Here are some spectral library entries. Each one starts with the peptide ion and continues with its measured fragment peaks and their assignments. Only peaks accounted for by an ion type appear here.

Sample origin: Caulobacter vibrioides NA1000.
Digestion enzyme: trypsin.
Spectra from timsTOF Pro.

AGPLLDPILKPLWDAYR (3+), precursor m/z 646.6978
- 226.119 / 3 <b3>
- 268.163 / 11 <GPL internal>
- 326.170 / 7 <LDP internal>
- 339.202 / 8 <b4>
- 409.219 / 7 <y3>
- 424.292 / 9 <a5>
- 439.256 / 12 <PLLD internal>
- 452.289 / 11 <b5>
- 524.241 / 3 <y4>
- 549.299 / 3 <b6-H2O>
- 686.392 / 35 <y11++>
- 710.327 / 8 <y5>
- 823.410 / 5 <y6>
- 856.992 / 9 <y14++>
- 905.522 / 9 <y15++>
- 920.465 / 40 <y7>
- 1048.563 / 10 <y8>
- 1161.637 / 4 <y9>
- 1371.779 / 69 <y11>
- 1486.804 / 42 <y12>
- 1599.894 / 28 <y13>
- 1810.026 / 100 <y15>
- 1867.051 / 11 <y16>
- 1938.081 / 13 <precursor>
Confidence: very strong, 99%

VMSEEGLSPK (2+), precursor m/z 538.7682
- 203.122 / 2 <a2>
- 226.152 / 3 <y2-H2O>
- 244.164 / 4 <y2>
- 331.195 / 11 <y3>
- 423.712 / 2 <y8++>
- 483.288 / 2 <y5-H2O>
- 501.297 / 8 <y5>
- 529.761 / 3 <precursor-H2O++>
- 558.219 / 2 <b5-H2O>
- 612.334 / 5 <y6-H2O>
- 630.344 / 16 <y6>
- 741.375 / 2 <y7-H2O>
- 759.387 / 15 <y7>
- 828.410 / 19 <y8-H2O>
- 846.418 / 100 <y8>
- 959.450 / 3 <y9-H2O>
- 977.463 / 31 <y9>
Confidence: very strong, 99%